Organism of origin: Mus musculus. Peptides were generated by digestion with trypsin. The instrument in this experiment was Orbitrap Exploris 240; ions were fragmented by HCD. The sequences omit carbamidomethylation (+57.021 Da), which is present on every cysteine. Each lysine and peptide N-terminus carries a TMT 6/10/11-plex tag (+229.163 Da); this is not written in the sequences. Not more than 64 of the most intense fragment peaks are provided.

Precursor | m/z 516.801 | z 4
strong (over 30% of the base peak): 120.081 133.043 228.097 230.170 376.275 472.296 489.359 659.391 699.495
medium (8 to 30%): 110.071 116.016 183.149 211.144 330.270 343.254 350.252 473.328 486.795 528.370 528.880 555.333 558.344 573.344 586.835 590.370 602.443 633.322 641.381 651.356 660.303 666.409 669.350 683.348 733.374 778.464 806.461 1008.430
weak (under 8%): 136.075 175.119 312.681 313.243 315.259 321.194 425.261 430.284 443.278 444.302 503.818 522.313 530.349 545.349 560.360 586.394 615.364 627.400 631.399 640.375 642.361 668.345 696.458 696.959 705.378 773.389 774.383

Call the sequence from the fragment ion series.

Taking the precursor at m/z 516.801 with its charge of 4+, we get a neutral mass of 2063.175 Da.

y series, read from the C-terminus, beginning at water plus a proton (19.018):
y1 376.275: +357.257 = K(+229.16)
y2 489.359: +113.084 = L/I
y3 602.443: +113.084 = L/I
y4 699.495: +97.052 = P
Final y -> MH+: 1364.69 = a gap of unknown composition

The b-ion series, read from the N-terminus, with a start of 1.007 (one proton):
b1 343.254: +342.247 = L/I with the terminal +229.16
b2 472.296: +129.042 = maybe E
b3 573.344: +101.048 = T
b4 733.374: +160.030 = C(+57.02)
b6 1008.430: +275.056 = a gap, perhaps C(+57.02) + D

The complement of y 699.495 lies 357.26 from b 1008.430: K(+229.16)

These singly charged ions give only part of the sequence: L[129.042 Da]TC[275.056 Da]KPLLK. Leu and Ile weigh the same, so both are written L.

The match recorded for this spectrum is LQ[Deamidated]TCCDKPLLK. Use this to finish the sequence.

129.042: Q[Deamidated], 129.043 by calculation
275.056: C[Carbamidomethyl]D, 275.058 by calculation
Peptide mass: 2063.173 Da (calculated).

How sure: very high, 99%
Assignments: 230.170 is cleaved tag, 489.359 is y2+, 133.043 is immonium C(cam), 376.275 is y1+, 699.495 is y4+, 472.296 is b2+, 573.344 is b3+, 683.348 is b7++, 528.880 is y5++, 602.443 is y3+, 1008.430 is b6+, 343.254 is b1+, 666.409 is y7++, 555.333 is b3-H2O+, 633.322 is internal CDK, 733.374 is b4+, 350.252 is y4++, 586.394 is y6++, 315.259 is a1+, 545.349 is a3+, 705.378 is a4+, 444.302 is a2+